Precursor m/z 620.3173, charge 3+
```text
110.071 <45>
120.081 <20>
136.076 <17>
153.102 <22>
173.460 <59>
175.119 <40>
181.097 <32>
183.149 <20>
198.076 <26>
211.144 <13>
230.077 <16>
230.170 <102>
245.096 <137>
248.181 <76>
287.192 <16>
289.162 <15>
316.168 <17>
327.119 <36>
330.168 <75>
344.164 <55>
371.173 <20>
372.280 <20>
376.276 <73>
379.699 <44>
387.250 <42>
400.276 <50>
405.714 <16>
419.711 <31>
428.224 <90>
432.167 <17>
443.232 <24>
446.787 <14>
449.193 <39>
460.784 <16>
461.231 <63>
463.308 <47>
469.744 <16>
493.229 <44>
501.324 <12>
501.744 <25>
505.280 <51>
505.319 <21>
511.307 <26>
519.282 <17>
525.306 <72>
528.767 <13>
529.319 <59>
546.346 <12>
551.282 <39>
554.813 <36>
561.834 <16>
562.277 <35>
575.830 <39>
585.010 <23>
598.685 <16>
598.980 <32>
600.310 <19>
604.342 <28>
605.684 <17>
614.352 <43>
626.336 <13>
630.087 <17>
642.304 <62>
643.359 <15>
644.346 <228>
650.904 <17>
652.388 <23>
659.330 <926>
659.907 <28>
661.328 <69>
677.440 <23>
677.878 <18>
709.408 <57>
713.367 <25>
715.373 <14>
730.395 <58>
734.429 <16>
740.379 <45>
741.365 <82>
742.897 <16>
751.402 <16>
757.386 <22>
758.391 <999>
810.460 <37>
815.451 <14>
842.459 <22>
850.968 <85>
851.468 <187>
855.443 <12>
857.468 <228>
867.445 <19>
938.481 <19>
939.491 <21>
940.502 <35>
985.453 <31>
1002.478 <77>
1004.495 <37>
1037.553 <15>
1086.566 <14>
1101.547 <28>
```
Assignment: [TMT6plex]-GIEDNPM[Oxidation]VVPLC[Carbamidomethyl]NR
Estimated confidence: 0.99
Elemental formula: C75[13C]4H132N21[15N]O25S2; Calculated mass: 1857.9280 Da; Precursor error: +1.1 ppm; Matched intensity: 66%; Protein: Valine--tRNA ligase (VARS1, P26640); Species: Homo sapiens; Precursor neutral mass: 1857.930 Da; Order not shown by the fragments: none
Fragment assignments:
758.391 → b5
659.330 → y5
857.468 → y7
644.346 → b4
245.096 → internal PM[Oxidation]
230.170 → whole tag
741.365 → b5-NH3
1002.478 → b7
330.168 → y5++
642.304 → y5-NH3
529.319 → b3
730.395 → a5
344.164 → internal PM[Oxidation]V
400.276 → b2
740.379 → b5-H2O
379.699 → y6++
175.119 → y1
551.282 → y9++
449.193 → y3
1004.495 → y8
562.277 → y4
940.502 → y8-CH4SO
598.980 → precursor-CH4SO+++
985.453 → b7-NH3
1101.547 → b8
511.307 → b3-H2O
443.232 → internal PM[Oxidation]VV
939.491 → b7-CH4SO 13C
372.280 → a2
183.149 → internal PL-CO
371.173 → internal PLC[Carbamidomethyl]
938.481 → b7-CH4SO
519.282 → y9-CH4SO++
432.167 → y3-NH3
287.192 → b1
230.077 → internal DN
1037.553 → y9-CH4SO
289.162 → y2
211.144 → internal PL
626.336 → b4-H2O
501.324 → a3
855.443 → b6

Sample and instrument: Sample source (organism): Homo sapiens. Experimental condition: material: sperm from semen; clinical group: normal. Cleaved with trypsin. Spectra were recorded on Orbitrap Fusion using HCD fragmentation.